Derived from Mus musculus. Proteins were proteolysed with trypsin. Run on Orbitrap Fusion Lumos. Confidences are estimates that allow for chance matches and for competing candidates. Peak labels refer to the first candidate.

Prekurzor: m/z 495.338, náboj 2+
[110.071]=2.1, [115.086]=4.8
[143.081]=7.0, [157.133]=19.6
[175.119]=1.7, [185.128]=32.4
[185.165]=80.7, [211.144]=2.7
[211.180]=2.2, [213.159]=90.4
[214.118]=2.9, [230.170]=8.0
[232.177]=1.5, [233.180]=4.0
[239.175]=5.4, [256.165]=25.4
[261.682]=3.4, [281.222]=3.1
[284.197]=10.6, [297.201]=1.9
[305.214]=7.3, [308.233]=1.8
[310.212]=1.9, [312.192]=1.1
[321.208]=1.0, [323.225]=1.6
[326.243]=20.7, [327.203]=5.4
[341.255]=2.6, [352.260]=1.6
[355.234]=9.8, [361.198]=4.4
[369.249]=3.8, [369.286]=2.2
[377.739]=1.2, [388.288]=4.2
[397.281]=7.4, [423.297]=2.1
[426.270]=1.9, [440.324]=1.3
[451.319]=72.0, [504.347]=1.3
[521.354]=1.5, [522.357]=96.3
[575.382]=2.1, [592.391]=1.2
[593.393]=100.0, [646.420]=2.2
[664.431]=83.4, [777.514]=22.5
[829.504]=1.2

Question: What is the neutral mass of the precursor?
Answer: The neutral mass is 988.661 Da, from (m/z − 1.00728) × 2.

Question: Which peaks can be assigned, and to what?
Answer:
| m/z | ion |
|---|---|
| 451.319 | y_1 |
| 522.357 | y_2 |
| 593.393 | y_3 |
| 664.431 | y_4 |
| 777.514 | y_5 |
| 213.159 | b_2 |
| 326.243 | b_3 |
| 397.281 | b_4 |
| 504.347 | y_2-H2O |
| 575.382 | y_3-H2O |
| 646.420 | y_4-H2O |
| 308.233 | b_3-H2O |
| 185.165 | a_2 |
| 369.286 | a_4 |
| 115.086 | internal AA-CO |
| 143.081 | internal AA |
| 157.133 | internal IA-CO |
| 185.128 | internal IA |
| 214.118 | internal AAA |
| 256.165 | internal IAA |
| 284.197 | internal VIA |
| 327.203 | internal IAAA |
| 355.234 | internal VIAA |
| 305.214 | cleaved tag |

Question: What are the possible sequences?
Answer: LVIAAAK(+304.21) 0.98

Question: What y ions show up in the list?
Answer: y1, y2, y3, y4 and y5.

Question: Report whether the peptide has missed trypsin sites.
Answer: It has none.

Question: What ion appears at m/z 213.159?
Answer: The peak at m/z 213.159 belongs to b_2, i.e. the first 2 residues (LV), charge 1+.

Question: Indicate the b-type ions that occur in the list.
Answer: b2, b3 and b4.